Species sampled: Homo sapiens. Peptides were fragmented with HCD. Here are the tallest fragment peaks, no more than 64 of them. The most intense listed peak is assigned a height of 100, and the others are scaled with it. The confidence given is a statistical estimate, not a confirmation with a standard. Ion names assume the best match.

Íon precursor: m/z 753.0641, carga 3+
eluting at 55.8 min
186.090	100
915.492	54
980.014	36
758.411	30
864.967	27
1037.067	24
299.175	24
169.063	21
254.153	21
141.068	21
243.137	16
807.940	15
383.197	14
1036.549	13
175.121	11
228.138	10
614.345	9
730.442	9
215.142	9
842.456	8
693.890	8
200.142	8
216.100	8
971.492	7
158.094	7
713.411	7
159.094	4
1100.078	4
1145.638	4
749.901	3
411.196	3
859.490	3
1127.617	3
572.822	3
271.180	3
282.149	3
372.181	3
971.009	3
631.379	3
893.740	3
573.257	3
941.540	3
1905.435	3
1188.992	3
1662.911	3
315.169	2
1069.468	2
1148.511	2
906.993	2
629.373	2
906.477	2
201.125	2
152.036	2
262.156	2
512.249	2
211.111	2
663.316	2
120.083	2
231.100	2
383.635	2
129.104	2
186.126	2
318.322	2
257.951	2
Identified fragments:
175.121 y1
262.156 y2
730.442 y7
859.490 y8
572.822 y10^2+
693.890 y12^2+
758.411 y13^2+
807.940 y14^2+
864.967 y15^2+
915.492 y16^2+
980.014 y17^2+
1036.549 y18^2+
186.090 b2
299.175 b3
614.345 y6-NH3
713.411 y7-NH3
842.456 y8-NH3
1127.617 y10-NH3
749.901 y13-NH3^2+
906.477 y16-H2O^2+
971.009 y17-H2O^2+
971.492 y17-NH3^2+
169.063 b2-NH3
282.149 b3-NH3
411.196 b4-NH3
158.094 a2
271.180 a3
200.142 internal NL-CO
215.142 internal LE-CO
216.100 internal TN
228.138 internal NL
231.100 internal ET
243.137 internal LE
315.169 internal TNV
372.181 internal EEL
159.094 immonium W
Best hit: ANLETNVEELWVEVGGRVSR (almost certain)
Modified residues: none
Formula: C97H157N29O33
Error: +9.1 ppm
From protein: Protein patched homolog 1 (PTCH1, Q13635)
Position in protein: 119-138
Stretches of unproven order: A1-N2, E9-L10, W11-V12, V14-V18